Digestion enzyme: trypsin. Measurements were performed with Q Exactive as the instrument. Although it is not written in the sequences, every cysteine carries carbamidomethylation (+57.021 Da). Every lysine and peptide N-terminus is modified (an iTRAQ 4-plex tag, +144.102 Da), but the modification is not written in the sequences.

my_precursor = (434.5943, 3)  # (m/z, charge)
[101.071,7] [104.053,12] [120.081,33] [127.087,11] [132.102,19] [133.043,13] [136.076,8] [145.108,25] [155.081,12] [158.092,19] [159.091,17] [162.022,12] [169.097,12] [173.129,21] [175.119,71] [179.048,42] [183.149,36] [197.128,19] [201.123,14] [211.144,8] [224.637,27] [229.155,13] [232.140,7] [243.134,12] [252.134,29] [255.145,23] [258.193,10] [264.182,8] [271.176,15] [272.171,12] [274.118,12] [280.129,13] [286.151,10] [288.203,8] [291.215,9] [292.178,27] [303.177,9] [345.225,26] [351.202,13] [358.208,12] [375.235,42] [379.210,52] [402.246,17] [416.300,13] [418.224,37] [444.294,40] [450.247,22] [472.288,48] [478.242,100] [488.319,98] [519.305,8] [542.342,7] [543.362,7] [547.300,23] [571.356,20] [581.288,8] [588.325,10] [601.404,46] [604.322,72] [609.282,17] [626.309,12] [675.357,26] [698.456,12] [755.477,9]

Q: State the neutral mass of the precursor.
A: 1300.761 Da. Working: subtract the proton mass 1.00728 from the m/z, then multiply by 3.

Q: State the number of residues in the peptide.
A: A total of 11 residues.

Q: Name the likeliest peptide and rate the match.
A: FSPAGPILSIR
P(correct): 0.99

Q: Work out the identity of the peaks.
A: 120.081 = immonium F, 145.108 = intact tag, 158.092 = y1-NH3, 175.119 = y1, 264.182 = a1, 271.176 = y2-NH3, 288.203 = y2, 292.178 = b1, 358.208 = y3-NH3, 375.235 = y3, 379.210 = b2, 488.319 = y4, 519.305 = a4, 547.300 = b4, 601.404 = y5, 604.322 = b5, 698.456 = y6, 755.477 = y7

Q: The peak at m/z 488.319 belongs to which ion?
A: What appears at m/z 488.319 is y4, namely the last 4 residues (LSIR), charge 1+.

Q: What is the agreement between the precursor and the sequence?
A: Expected m/z 434.5948; deviation -1.1 ppm.

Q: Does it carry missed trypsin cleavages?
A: None.

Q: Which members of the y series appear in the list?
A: y1, y2, y3, y4, y5, y6 and y7.